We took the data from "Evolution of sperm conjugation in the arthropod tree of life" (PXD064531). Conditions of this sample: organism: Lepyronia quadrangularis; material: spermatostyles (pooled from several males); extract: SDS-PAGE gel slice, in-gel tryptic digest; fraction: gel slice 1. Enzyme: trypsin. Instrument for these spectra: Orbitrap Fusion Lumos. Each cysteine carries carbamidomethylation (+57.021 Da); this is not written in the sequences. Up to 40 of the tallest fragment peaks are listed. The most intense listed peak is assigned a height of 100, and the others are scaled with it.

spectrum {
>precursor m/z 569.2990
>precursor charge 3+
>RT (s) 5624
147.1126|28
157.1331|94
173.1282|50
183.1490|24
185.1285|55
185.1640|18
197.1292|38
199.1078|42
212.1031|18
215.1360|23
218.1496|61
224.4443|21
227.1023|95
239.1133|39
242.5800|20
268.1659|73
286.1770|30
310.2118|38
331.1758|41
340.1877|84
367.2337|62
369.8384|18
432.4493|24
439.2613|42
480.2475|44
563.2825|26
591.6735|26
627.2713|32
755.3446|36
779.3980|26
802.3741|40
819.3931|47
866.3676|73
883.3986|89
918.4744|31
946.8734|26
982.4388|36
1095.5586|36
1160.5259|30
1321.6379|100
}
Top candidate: ALTVPELVQQM[Oxidation]FDAK
Posterior probability: 99%
PTMs: oxidation on M11
Molecular formula: C76H124N18O24S
Mass error: -0.3 ppm
Bonds covered: 10 of 14
Protein match: Tubulin beta chain (g.28965, A0A1B6FQ04)
Position in protein: 283-297
Neutral mass: 1704.875 Da
Ions assigned:
y1 147.1126
a2 157.1331
b2 185.1285
int(VP) 197.1292
int(PE-CO) 199.1078
y2 218.1496
int(PE) 227.1023
b3-H2O 268.1659
b3 286.1770
int(PEL) 340.1877
b4-H2O 367.2337
y4 480.2475
y5-CH4SO 563.2825
y5 627.2713
y6 755.3446
y7-NH3 866.3676
y7 883.3986
y8-CH4SO 918.4744
y9 1095.5586
y11 1321.6379